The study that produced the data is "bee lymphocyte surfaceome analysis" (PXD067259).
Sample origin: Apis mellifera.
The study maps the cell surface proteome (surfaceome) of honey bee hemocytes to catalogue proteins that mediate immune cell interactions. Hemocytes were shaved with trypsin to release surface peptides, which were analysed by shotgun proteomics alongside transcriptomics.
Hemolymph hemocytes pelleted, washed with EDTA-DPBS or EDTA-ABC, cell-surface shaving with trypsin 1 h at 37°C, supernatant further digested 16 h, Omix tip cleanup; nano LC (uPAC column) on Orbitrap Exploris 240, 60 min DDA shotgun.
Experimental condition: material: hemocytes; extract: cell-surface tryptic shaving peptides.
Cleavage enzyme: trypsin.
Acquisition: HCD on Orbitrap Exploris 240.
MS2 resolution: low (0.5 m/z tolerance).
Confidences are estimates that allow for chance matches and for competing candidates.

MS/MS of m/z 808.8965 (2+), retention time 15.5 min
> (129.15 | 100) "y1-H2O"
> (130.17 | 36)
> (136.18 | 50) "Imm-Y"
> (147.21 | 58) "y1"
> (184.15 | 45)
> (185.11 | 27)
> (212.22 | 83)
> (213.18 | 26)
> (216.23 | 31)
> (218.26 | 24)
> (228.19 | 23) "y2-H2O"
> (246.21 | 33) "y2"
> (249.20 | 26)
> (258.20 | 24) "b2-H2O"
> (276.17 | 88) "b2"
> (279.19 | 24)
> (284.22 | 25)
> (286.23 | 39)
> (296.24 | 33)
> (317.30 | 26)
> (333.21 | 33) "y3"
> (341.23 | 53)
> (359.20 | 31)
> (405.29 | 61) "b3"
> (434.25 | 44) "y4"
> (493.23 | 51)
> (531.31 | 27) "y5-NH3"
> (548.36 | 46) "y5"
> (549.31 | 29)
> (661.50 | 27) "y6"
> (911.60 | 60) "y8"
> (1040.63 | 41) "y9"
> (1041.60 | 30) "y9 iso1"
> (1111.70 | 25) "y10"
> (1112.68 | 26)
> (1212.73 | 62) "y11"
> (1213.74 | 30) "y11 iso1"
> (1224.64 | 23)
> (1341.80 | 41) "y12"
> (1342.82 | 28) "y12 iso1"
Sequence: M[+15.9949]KETAESYLNTSVK
Estimated confidence: firm, 99%
PTMs: oxidation on M1
Chemical formula: C68H113N17O26S
Calculated mass: 1615.7763 Da
Error: +1.3 ppm
Backbone bonds with an ion: 11 of 13
Source protein: Heat shock protein cognate 5 (408605, A0A7M6ULL9)
Position in protein: 180-193
Taxon: Apis mellifera
Observed mass: 1615.778 Da